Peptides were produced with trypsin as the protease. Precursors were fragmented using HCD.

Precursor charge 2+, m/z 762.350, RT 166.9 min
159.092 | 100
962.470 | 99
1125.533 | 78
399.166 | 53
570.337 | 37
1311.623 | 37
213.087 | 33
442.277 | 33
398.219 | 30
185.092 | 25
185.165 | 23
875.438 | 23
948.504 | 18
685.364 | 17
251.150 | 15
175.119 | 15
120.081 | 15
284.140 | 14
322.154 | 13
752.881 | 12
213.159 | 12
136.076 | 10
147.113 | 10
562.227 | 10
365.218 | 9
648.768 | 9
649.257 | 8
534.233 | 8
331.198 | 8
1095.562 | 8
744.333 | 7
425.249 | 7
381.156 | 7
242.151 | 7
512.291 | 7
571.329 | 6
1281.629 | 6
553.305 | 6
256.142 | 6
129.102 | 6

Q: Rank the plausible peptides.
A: DPWYSW(+3.99)DQPGLR [high]

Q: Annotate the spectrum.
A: 159.092 is immonium W | 962.470 is y8 | 1125.533 is y9 | 399.166 is b3 | 570.337 is y5 | 1311.623 is y10 | 213.087 is b2 | 442.277 is y4 | 185.092 is a2 | 875.438 is y7 | 685.364 is y6 | 175.119 is y1 | 284.140 is internal-PW | 136.076 is immonium Y | 562.227 is b4 | 649.257 is b5 | 534.233 is a4 | 425.249 is y4-NH3 | 381.156 is b3-H2O | 553.305 is y5-NH3 | 256.142 is internal-PW-CO

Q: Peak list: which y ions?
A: y1, y4, y5, y6, y7, y8, y9 and y10.

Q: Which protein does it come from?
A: NADH dehydrogenase [ubiquinone] 1 beta subcomplex subunit 8, mitochondrial (NDUFB8, O95169), residues 87 to 98.

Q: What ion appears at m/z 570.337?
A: At m/z 570.337: y5, corresponding to the last 5 residues (QPGLR), charge 1+.

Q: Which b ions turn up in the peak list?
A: b2, b3, b4 and b5.